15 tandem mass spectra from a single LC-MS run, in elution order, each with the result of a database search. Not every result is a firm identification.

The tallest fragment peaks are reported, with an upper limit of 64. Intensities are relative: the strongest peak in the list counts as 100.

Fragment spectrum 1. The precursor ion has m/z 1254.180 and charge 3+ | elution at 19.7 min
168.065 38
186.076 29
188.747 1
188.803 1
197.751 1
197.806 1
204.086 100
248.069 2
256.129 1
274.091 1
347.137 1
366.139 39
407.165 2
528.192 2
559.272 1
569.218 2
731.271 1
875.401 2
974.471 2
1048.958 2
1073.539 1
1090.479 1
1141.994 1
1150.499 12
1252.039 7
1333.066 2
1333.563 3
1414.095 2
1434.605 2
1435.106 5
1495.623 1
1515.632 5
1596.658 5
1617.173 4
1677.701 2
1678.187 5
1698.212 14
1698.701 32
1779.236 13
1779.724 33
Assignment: SC[Carbamidomethyl]VC[Carbamidomethyl]TN[Glycan:HexNAc5Hex4]SSQVVC[Carbamidomethyl]RPEEGK
Match probability: 0.90
Molecular formula: C145H242N32O77S3 | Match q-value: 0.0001
Annotation: {"y5": 559.272, "y7": 875.401, "y8": 974.471, "y9": 1073.539, "b2": 248.069, "b3": 347.137, "HexNAc-2H2O": 168.065, "HexNAc-H2O": 186.076, "HexNAc": 204.086, "HexHexNAc": 366.139, "Hex2HexNAc": 528.192, "Y0++": 1048.958, "Y1++": 1150.499, "Y2++": 1252.039, "Y3++": 1333.066, "Y4++": 1414.095, "Y3++ iso1": 1333.563}

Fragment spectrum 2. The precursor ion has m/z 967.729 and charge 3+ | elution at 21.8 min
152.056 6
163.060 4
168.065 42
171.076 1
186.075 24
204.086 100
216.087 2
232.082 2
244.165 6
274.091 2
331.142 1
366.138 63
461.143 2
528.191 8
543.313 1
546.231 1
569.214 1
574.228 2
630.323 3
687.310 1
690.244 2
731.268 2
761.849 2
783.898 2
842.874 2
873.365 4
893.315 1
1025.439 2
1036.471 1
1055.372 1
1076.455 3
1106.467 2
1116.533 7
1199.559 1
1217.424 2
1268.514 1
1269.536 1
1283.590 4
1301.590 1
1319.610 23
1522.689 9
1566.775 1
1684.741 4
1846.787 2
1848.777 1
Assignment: N[Glycan:HexNAc4Hex6]EC[Carbamidomethyl]GILADPK
Match probability: 0.90
Molecular formula: C114H189N17O67S | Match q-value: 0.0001
Annotation: {"y2": 244.165, "y5": 543.313, "b4": 461.143, "b5": 574.228, "b6": 687.310, "a5": 546.231, "HexNAc-2H2O": 168.065, "HexNAc-H2O": 186.075, "HexNAc": 204.086, "HexHexNAc": 366.138, "Hex2HexNAc": 528.191, "Y2++": 761.849, "Y3++": 842.874, "Y0": 1116.533, "Y1": 1319.610, "Y2": 1522.689, "Y3": 1684.741, "Y4": 1846.787, "int. C[Carbamidomethyl]GI": 331.142}

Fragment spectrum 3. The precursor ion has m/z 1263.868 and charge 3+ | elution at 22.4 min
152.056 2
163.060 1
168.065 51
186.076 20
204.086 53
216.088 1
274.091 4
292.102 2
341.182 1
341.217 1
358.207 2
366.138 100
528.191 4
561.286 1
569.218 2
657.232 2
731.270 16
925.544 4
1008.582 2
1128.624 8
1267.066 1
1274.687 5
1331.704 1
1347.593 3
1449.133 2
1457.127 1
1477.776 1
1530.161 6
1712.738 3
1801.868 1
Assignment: LLNINPNK, glycosylated (about 2864 Da of glycan, composition uncertain)
Match probability: 0.90
Annotation: {"y3": 358.207, "b3": 341.217, "y3-NH3": 341.182, "HexNAc-2H2O": 168.065, "HexNAc-H2O": 186.076, "HexNAc": 204.086, "HexHexNAc": 366.138, "Hex2HexNAc": 528.191, "Y0": 925.544, "Y1": 1128.624, "Y1+Fuc": 1274.687, "Y2": 1331.704, "Y2+Fuc": 1477.776}

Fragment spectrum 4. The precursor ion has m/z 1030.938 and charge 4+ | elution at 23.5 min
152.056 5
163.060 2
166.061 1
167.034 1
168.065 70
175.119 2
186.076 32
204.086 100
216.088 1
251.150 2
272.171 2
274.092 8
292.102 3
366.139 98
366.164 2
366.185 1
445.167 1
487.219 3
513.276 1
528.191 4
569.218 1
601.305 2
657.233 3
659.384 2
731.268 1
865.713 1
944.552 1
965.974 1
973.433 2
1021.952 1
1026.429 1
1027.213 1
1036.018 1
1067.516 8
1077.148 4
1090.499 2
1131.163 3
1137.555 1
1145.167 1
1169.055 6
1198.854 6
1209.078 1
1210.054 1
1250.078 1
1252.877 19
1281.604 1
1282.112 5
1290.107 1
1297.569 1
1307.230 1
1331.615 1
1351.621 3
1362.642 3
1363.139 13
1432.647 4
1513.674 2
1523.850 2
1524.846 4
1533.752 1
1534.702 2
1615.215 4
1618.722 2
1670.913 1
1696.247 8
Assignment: IHM[Oxidation]DC[Carbamidomethyl]SNLTALATSKPR carrying about 2190 Da of N-glycan of unsettled composition
Match probability: 0.90
Annotation: {"y1": 175.119, "y2": 272.171, "y6": 659.384, "y9": 944.552, "b2": 251.150, "b14-H2O": 1513.674, "HexNAc-2H2O": 168.065, "HexNAc-H2O": 186.076, "HexNAc": 204.086, "NeuAc-H2O": 274.092, "NeuAc": 292.102, "HexHexNAc": 366.139, "Hex2HexNAc": 528.191, "HexHexNAcNeuAc": 657.233, "Y0++": 965.974, "Y1++": 1067.516, "Y2++": 1169.055, "Y3++": 1250.078}

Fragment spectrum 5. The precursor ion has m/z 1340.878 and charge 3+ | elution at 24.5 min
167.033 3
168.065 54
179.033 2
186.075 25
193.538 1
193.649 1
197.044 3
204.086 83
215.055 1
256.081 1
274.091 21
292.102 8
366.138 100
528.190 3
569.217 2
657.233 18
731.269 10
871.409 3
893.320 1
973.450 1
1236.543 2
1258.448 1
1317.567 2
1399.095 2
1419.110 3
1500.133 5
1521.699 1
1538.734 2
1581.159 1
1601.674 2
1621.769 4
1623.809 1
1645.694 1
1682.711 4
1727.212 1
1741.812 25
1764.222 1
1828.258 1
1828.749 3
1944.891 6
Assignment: none found

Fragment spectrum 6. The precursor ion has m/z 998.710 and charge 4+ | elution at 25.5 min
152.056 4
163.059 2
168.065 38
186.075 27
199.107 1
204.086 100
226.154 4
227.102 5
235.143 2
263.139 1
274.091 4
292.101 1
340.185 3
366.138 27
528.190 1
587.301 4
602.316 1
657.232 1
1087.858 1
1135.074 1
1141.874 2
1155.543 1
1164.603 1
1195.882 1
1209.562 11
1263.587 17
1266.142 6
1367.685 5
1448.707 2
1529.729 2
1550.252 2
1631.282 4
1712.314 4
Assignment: unidentified

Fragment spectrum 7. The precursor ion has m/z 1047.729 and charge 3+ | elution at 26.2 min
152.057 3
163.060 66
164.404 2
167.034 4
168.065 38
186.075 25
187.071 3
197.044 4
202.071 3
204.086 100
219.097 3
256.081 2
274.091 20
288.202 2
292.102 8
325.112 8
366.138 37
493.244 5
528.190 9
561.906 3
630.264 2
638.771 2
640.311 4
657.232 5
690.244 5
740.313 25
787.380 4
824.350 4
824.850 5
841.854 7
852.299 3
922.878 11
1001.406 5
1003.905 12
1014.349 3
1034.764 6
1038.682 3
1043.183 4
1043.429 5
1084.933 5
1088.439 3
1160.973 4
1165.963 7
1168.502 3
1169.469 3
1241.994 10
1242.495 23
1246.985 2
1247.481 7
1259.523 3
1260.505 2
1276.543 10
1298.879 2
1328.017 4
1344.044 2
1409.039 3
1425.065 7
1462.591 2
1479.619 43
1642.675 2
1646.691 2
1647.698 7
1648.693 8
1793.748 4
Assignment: NNC[Carbamidomethyl]TFFSC[Carbamidomethyl]VK, glycosylated (about 1865 Da of glycan, composition uncertain)
Match probability: 0.90
Annotation: {"y4": 493.244, "y5": 640.311, "y6": 787.380, "b8-NH3": 1014.349, "HexNAc-2H2O": 168.065, "HexNAc-H2O": 186.075, "HexNAc": 204.086, "HexHexNAc": 366.138, "Hex2HexNAc": 528.190, "Y0++": 638.771, "Y1++": 740.313, "Y2++": 841.854, "Y3++": 922.878, "Y4++": 1003.905, "Y5++": 1084.933, "Y0": 1276.543, "Y1": 1479.619}

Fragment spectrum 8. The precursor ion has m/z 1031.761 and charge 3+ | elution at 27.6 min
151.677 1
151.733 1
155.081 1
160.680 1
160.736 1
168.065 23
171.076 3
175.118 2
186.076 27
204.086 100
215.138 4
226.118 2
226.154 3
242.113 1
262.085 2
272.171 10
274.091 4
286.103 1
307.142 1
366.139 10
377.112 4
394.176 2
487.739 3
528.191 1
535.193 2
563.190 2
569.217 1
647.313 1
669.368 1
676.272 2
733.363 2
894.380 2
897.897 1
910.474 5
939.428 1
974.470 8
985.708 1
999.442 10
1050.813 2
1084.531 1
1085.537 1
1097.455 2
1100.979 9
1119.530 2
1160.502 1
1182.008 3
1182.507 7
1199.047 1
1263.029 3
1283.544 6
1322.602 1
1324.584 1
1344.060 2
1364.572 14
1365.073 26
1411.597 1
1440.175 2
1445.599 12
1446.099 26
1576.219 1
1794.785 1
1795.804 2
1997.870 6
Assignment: TC[Carbamidomethyl]DWLPKPN[Glycan:HexNAc4Hex3]MSASC[Carbamidomethyl]K
Match probability: 0.90
Molecular formula: C125H201N25O59S3 | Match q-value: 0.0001
Annotation: {"y2": 307.142, "y3": 394.176, "y8": 894.380, "y10": 1119.530, "b2": 262.085, "b3": 377.112, "b4": 563.190, "b5": 676.272, "a4": 535.193, "HexNAc-2H2O": 168.065, "HexNAc-H2O": 186.076, "HexNAc": 204.086, "HexHexNAc": 366.139, "Hex2HexNAc": 528.191, "Y0++": 897.897, "Y1++": 999.442, "Y2++": 1100.979, "Y3++": 1182.008, "Y4++": 1263.029, "Y5++": 1344.060, "Y0": 1794.785, "Y1": 1997.870, "int. PK": 226.154, "Y3++ iso1": 1182.507}

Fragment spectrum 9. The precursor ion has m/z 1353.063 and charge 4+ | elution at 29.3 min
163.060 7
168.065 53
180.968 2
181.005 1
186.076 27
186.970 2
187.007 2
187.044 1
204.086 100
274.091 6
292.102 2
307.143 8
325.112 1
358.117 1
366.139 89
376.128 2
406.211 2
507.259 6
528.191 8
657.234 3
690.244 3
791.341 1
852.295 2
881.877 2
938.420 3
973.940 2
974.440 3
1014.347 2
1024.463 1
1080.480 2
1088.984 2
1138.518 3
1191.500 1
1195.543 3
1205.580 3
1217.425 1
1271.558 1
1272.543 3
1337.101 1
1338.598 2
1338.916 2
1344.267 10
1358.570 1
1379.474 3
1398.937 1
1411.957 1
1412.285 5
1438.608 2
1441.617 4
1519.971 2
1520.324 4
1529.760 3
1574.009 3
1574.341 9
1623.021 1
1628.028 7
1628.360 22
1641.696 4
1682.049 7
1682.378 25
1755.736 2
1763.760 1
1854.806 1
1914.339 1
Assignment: C[Carbamidomethyl]SQKPVTHC[Carbamidomethyl]VEDGTYLATEVNPADTC[Carbamidomethyl]C[Carbamidomethyl]NITVC[Carbamidomethyl]K with an N-glycan of about 1582 Da, composition not settled
Match probability: 0.90
Annotation: {"y2": 307.143, "y3": 406.211, "y4": 507.259, "y12": 1438.608, "b3": 376.128, "b12": 1441.617, "b15++": 881.877, "b16++": 938.420, "b17++": 973.940, "b18++": 1024.463, "b19++": 1088.984, "b20++": 1138.518, "b21++": 1195.543, "b24++": 1337.101, "b3-H2O": 358.117, "b14-H2O++": 791.341, "HexNAc-2H2O": 168.065, "HexNAc-H2O": 186.076, "HexNAc": 204.086, "HexHexNAc": 366.139, "Hex2HexNAc": 528.191, "Y1+++": 1344.267, "Y2+++": 1411.957, "Y4+++": 1519.971, "Y5+++": 1574.009, "Y0++": 1914.339, "b17++ iso1": 974.440, "Y2+++ iso1": 1412.285, "Y5+++ iso1": 1574.341}

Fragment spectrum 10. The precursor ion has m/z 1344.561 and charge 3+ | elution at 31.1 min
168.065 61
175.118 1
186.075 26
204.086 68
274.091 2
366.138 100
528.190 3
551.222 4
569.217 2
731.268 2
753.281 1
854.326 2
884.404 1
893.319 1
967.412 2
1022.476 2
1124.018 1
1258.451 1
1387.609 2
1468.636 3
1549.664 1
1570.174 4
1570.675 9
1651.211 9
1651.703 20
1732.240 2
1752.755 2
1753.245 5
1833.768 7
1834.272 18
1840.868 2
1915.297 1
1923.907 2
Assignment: YLPVN[Glycan:HexNAc6Hex6]SSLLTSDC[Carbamidomethyl]SER
Match probability: 0.90
Molecular formula: C161H263N27O89S | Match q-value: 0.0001
Annotation: {"y1": 175.118, "y4": 551.222, "y6": 753.281, "y7": 854.326, "y8": 967.412, "HexNAc-2H2O": 168.065, "HexNAc-H2O": 186.075, "HexNAc": 204.086, "HexHexNAc": 366.138, "Hex2HexNAc": 528.190, "Y1++": 1022.476, "Y2++": 1124.018, "Y0": 1840.868}

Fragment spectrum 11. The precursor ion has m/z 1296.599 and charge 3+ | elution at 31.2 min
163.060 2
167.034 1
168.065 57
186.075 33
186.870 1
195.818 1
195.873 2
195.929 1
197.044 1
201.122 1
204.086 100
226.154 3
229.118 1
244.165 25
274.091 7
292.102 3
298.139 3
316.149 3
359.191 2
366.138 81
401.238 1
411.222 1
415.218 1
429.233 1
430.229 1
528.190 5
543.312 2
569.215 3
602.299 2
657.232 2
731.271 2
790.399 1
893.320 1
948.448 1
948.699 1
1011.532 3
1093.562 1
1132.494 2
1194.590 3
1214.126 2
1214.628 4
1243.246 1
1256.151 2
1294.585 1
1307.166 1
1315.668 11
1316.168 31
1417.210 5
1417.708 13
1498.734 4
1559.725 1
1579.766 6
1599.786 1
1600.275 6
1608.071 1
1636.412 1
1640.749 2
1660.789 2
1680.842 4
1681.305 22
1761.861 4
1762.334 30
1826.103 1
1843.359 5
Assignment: LDSLVAQQLQSKNEC[Carbamidomethyl]GILADPK carrying about 1461 Da of N-glycan of unsettled composition
Match probability: 0.90
Annotation: {"y2": 244.165, "y3": 359.191, "y4": 430.229, "y5": 543.312, "b2": 229.118, "b3": 316.149, "b4": 429.233, "y2-H2O": 226.154, "b3-H2O": 298.139, "b4-H2O": 411.222, "a2": 201.122, "a4": 401.238, "HexNAc-2H2O": 168.065, "HexNAc-H2O": 186.075, "HexNAc": 204.086, "HexHexNAc": 366.138, "Hex2HexNAc": 528.190, "Y0++": 1214.126, "Y1++": 1315.668, "Y2++": 1417.210, "int. DSLV": 415.218, "Y0++ iso1": 1214.628, "Y1++ iso1": 1316.168, "Y2++ iso1": 1417.708}

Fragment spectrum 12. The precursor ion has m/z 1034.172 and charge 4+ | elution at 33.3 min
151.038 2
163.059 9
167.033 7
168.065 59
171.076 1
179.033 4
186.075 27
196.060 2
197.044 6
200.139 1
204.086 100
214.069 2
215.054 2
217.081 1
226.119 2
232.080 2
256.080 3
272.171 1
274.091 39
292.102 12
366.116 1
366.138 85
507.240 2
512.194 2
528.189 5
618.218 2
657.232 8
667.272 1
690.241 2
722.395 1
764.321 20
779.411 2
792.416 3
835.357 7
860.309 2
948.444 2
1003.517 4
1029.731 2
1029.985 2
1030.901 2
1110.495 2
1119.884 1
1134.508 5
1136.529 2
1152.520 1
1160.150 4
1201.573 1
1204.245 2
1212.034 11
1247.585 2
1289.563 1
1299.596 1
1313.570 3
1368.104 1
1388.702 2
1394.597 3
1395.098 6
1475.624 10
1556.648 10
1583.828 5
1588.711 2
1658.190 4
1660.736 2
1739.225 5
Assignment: GDHNDSYALLGELAPC[Carbamidomethyl]GSTDK with an N-glycan of about 1914 Da, composition not settled
Match probability: 0.90
Annotation: {"y5": 507.240, "y6": 667.272, "y7": 764.321, "y8": 835.357, "y9": 948.444, "y11": 1134.508, "y12": 1247.585, "b8": 860.309, "HexNAc-2H2O": 168.065, "HexNAc-H2O": 186.075, "HexNAc": 204.086, "NeuAc-H2O": 274.091, "NeuAc": 292.102, "HexHexNAc": 366.138, "Hex2HexNAc": 528.189, "HexHexNAcNeuAc": 657.232, "Y0++": 1110.495, "Y1++": 1212.034, "Y2++": 1313.570, "Y3++": 1394.597, "Y4++": 1475.624, "Y5++": 1556.648, "int. TD": 217.081, "int. PC[Carbamidomethyl]GSTD": 618.218, "Y3++ iso1": 1395.098}

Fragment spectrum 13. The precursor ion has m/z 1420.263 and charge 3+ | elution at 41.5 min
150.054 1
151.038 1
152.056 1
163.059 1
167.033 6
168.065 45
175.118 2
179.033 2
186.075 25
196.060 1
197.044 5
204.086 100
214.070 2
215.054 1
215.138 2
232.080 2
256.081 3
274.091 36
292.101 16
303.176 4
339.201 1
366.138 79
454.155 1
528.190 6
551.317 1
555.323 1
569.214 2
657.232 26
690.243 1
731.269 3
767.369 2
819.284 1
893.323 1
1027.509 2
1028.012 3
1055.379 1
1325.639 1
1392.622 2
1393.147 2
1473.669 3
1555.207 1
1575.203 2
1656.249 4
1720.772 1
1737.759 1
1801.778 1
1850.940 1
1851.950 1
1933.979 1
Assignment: unidentified

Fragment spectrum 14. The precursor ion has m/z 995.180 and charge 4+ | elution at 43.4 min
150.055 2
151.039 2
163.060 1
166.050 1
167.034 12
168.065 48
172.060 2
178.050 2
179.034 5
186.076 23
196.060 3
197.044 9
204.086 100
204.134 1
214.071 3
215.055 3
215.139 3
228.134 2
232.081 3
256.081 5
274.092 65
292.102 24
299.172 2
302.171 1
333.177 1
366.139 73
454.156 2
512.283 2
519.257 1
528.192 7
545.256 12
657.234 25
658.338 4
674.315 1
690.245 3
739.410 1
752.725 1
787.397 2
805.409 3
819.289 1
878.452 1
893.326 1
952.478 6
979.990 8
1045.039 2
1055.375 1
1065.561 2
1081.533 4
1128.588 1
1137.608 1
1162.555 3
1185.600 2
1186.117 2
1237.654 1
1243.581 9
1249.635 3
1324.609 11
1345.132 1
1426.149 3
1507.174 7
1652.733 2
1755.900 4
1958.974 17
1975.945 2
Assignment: YLGNATAIFFLPDEGK carrying about 2222 Da of N-glycan of unsettled composition
Match probability: 0.90
Annotation: {"y2": 204.134, "y3": 333.177, "y5": 545.256, "y6": 658.338, "y7": 805.409, "y8": 952.478, "y9": 1065.561, "y11": 1237.654, "b5": 519.257, "b7-NH3": 674.315, "b8-NH3": 787.397, "b10-NH3": 1081.533, "HexNAc-2H2O": 168.065, "HexNAc-H2O": 186.076, "HexNAc": 204.086, "NeuAc-H2O": 274.092, "NeuAc": 292.102, "HexHexNAc": 366.139, "Hex2HexNAc": 528.192, "HexHexNAcNeuAc": 657.234, "Y0++": 878.452, "Y1++": 979.990, "Y3++": 1162.555, "Y4++": 1243.581, "Y5++": 1324.609, "Y0": 1755.900, "Y1": 1958.974}

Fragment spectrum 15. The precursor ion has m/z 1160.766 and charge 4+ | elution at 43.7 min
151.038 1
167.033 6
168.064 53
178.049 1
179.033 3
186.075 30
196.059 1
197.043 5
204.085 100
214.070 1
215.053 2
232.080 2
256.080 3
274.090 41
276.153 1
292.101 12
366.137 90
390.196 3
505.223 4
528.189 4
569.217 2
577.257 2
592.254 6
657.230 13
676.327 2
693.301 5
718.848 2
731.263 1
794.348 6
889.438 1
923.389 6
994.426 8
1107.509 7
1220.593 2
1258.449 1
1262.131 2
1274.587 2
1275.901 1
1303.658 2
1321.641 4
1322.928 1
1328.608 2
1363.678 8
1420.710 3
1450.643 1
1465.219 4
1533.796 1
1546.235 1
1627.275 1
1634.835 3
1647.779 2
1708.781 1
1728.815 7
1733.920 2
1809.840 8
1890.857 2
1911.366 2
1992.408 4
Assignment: ADDKFVN[Glycan:HexNAc5Hex5NeuAc1]VTIVTILAETTSDNEK
Match probability: 0.90
Molecular formula: C190H311N33O99 | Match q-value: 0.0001
Annotation: {"y2": 276.153, "y3": 390.196, "y4": 505.223, "y5": 592.254, "y6": 693.301, "y7": 794.348, "y8": 923.389, "y9": 994.426, "y10": 1107.509, "y11": 1220.593, "y12": 1321.641, "y13": 1420.710, "y14": 1533.796, "y15": 1634.835, "y16": 1733.920, "b5": 577.257, "b6": 676.327, "b8": 889.438, "HexNAc-2H2O": 168.064, "HexNAc-H2O": 186.075, "HexNAc": 204.085, "NeuAc-H2O": 274.090, "NeuAc": 292.101, "HexHexNAc": 366.137, "Hex2HexNAc": 528.189, "HexHexNAcNeuAc": 657.230, "Y0++": 1262.131, "Y1++": 1363.678, "Y2++": 1465.219, "Y3++": 1546.235, "Y4++": 1627.275}

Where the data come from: Proteins were digested with trypsin. Frag. method: HCD.